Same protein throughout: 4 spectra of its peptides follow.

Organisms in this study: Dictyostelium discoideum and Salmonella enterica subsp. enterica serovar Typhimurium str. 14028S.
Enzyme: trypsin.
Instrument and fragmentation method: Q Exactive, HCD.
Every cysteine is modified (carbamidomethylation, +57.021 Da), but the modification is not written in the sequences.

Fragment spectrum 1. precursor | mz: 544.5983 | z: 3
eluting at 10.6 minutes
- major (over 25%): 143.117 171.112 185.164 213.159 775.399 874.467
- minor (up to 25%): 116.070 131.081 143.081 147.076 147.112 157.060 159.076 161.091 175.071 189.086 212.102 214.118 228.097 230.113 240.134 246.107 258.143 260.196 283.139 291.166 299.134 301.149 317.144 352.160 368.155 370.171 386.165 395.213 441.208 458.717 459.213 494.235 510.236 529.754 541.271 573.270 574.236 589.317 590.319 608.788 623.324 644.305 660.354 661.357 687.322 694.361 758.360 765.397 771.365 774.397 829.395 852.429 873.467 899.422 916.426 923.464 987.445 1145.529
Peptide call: GLSSAASAASAAIDHM(ox)R
ID confidence: 99%
Peak labels: y(3) = 459.21 | y(3)++ = 230.11 | y(4) = 574.24 | y(5) = 687.32 | y(6) = 758.36 | y(7) = 829.40 | y(8) = 916.43 | y(8)++ = 458.72 | y(9)++ = 494.24 | y(10)++ = 529.75 | y(11) = 1145.53 | y(11)++ = 573.27 | y(12)++ = 608.79 | y(13)++ = 644.31 | b(2) = 171.11 | b(3) = 258.14 | y(3)-CH4SO = 395.21 | y(4)-CH4SO = 510.24 | y(5)-CH4SO = 623.32 | y(6)-CH4SO = 694.36 | y(7)-CH4SO = 765.40 | y(8)-CH4SO = 852.43 | y(9)-CH4SO = 923.46 | y(11)-CH4SO++ = 541.27 | b(3)-H2O = 240.13 | a(2) = 143.12 | internal SSA-H2O = 228.10 | internal SSA = 246.11 | internal AASA = 301.15 | internal SSAA = 317.14

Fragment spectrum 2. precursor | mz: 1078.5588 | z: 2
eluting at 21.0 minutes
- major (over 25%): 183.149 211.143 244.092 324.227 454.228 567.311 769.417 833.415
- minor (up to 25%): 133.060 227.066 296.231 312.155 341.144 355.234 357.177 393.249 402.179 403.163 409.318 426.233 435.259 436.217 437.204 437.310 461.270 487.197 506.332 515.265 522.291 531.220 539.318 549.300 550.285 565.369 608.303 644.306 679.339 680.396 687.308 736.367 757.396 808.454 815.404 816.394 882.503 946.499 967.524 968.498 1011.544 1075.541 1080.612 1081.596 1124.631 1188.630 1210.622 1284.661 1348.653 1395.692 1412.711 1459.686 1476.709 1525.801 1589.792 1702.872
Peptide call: DQPIILQCLELPGAM(ox)NSLK
ID confidence: 99%
Peak labels: y(4) = 461.27 | y(5) = 608.30 | y(6) = 679.34 | y(7) = 736.37 | y(8) = 833.42 | y(9) = 946.50 | y(10) = 1075.54 | y(11) = 1188.63 | y(12) = 1348.65 | y(13) = 1476.71 | y(14) = 1589.79 | y(15) = 1702.87 | b(2) = 244.09 | b(3) = 341.14 | b(4) = 454.23 | b(5) = 567.31 | b(6) = 680.40 | b(7) = 808.45 | y(8)-CH4SO = 769.42 | y(8)-H2O = 815.40 | y(8)-NH3 = 816.39 | y(9)-CH4SO = 882.50 | y(10)-CH4SO = 1011.54 | y(11)-CH4SO = 1124.63 | y(12)-CH4SO = 1284.66 | y(13)-CH4SO = 1412.71 | y(13)-NH3 = 1459.69 | y(14)-CH4SO = 1525.80 | b(2)-NH3 = 227.07 | b(4)-H2O = 436.22 | b(4)-NH3 = 437.20 | b(5)-H2O = 549.30 | b(5)-NH3 = 550.29 | a(4) = 426.23 | a(5) = 539.32 | internal PI-CO = 183.15 | internal PI = 211.14 | internal PII = 324.23 | internal ILQ = 355.23 | internal LQC = 402.18 | internal CLE = 403.16 | internal PIIL = 437.31 | internal PGAM(ox)N = 487.20 | internal ILQC = 515.27 | internal QCLE = 531.22 | internal PIILQ = 565.37

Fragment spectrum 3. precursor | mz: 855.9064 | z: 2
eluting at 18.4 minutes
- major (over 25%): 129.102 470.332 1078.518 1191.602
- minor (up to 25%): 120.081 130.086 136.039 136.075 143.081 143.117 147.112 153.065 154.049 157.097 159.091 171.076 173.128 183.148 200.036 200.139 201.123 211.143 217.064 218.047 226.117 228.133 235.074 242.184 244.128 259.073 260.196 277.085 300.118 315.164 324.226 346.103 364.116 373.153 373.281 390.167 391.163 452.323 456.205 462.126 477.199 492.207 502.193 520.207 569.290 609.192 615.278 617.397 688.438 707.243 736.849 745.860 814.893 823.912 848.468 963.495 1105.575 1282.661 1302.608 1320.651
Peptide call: GVSM(ox)ELDDCAFPLLK
ID confidence: 99%
Peak labels: y(1) = 147.11 | y(2) = 260.20 | y(3) = 373.28 | y(4) = 470.33 | y(5) = 617.40 | y(6) = 688.44 | y(7) = 848.47 | y(8) = 963.50 | y(9) = 1078.52 | y(10) = 1191.60 | y(11) = 1320.65 | b(2) = 157.10 | b(3) = 244.13 | b(4) = 391.16 | b(5) = 520.21 | y(1)-NH3 = 130.09 | y(2)-H2O = 242.18 | y(4)-H2O = 452.32 | b(3)-H2O = 226.12 | b(4)-H2O = 373.15 | b(5)-CH4SO = 456.21 | b(5)-H2O = 502.19 | b(6)-CH4SO = 569.29 | b(6)-H2O = 615.28 | a(2) = 129.10 | internal PL-CO = 183.15 | internal PL = 211.14 | internal SM(ox)-H2O = 217.06 | internal SM(ox) = 235.07 | internal M(ox)E-H2O = 259.07 | internal M(ox)E = 277.09 | internal PLL = 324.23 | internal SM(ox)E-H2O = 346.10 | internal SM(ox)E = 364.12 | internal M(ox)EL = 390.17 | internal DDCA = 462.13 | internal SM(ox)EL = 477.20 | imm(F) = 120.08

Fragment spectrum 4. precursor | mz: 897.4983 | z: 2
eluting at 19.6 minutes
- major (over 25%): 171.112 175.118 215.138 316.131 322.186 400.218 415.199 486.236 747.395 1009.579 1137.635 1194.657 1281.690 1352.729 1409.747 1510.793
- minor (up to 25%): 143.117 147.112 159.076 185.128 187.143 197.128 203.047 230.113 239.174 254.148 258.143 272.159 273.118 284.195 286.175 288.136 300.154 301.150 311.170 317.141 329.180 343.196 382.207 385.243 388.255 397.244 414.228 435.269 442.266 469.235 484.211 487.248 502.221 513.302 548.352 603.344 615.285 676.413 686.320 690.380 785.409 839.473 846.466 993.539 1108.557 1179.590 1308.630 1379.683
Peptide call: VAITGASGQIGYQLLFR
ID confidence: 99%
Peak labels: y(1) = 175.12 | y(2) = 322.19 | y(3) = 435.27 | y(4) = 548.35 | y(5) = 676.41 | y(6) = 839.47 | y(8) = 1009.58 | y(9) = 1137.64 | y(10) = 1194.66 | y(11) = 1281.69 | y(12) = 1352.73 | y(13) = 1409.75 | y(14) = 1510.79 | b(2) = 171.11 | b(3) = 284.20 | b(4) = 385.24 | b(5) = 442.27 | b(6) = 513.30 | b(9) = 785.41 | y(14)-NH3++ = 747.40 | a(2) = 143.12 | internal TG = 159.08 | internal AI = 185.13 | internal IT-CO = 187.14 | internal IT-H2O = 197.13 | internal IT = 215.14 | internal TGA = 230.11 | internal ITG-H2O = 254.15 | internal ITG = 272.16 | internal SGQ = 273.12 | internal AIT = 286.18 | internal AITG = 343.20

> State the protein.
Probable malate dehydrogenase 2, mitochondrial (mdhB, Q54D04, Dictyostelium discoideum).

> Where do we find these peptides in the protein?
VAITGASGQIGYQLLFR (27-43), DQPIILQCLELPGAMNSLK (53-71), GVSMELDDCAFPLLK (72-86), GLSSAASAASAAIDHMR (256-272).

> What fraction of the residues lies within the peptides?
Sequence coverage: 68/348 residues, 20%.